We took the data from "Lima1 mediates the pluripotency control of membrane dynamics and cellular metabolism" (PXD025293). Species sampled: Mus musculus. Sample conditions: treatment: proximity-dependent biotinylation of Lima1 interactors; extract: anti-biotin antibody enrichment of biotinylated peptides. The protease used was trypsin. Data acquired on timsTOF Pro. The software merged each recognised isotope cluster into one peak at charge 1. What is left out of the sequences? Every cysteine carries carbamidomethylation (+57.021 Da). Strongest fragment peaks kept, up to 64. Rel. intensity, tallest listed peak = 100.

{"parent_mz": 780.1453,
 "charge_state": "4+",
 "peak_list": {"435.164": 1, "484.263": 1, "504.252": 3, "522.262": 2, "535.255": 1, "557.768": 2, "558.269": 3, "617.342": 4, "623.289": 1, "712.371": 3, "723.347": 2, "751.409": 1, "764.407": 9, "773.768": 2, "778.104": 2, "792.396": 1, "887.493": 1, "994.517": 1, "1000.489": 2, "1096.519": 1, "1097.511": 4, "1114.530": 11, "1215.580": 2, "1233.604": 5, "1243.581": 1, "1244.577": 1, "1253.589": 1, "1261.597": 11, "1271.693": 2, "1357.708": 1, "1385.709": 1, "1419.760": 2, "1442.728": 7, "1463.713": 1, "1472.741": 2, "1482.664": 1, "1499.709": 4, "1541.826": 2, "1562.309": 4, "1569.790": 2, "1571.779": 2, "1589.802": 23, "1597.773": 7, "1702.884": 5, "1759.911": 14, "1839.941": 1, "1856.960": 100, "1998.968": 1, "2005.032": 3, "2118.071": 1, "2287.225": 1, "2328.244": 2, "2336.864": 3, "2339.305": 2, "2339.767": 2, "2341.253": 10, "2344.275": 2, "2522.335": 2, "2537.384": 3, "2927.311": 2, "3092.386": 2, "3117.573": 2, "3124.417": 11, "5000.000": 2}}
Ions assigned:
b5-18	504.252
b5	522.262
b9^2+	557.768
b6-18	617.342
b7-18	764.407
y7	887.493
b8	1000.489
b9-18	1096.519
b9-17	1097.511
b9	1114.530
y20-17^2+	1233.604
b10-18	1243.581
b10-17	1244.577
b10	1261.597
y11	1385.709
y12	1442.728
y13-18	1571.779
y13	1589.802
y14	1702.884
y15	1759.911
y16-17	1839.941
y16	1856.960
y18	2118.071
Assignment: EAALHIFW(diox)NFPGIFGNQQQHYLDVIK
Estimated confidence: tentative, 40%
Observed mass: 3116.552 Da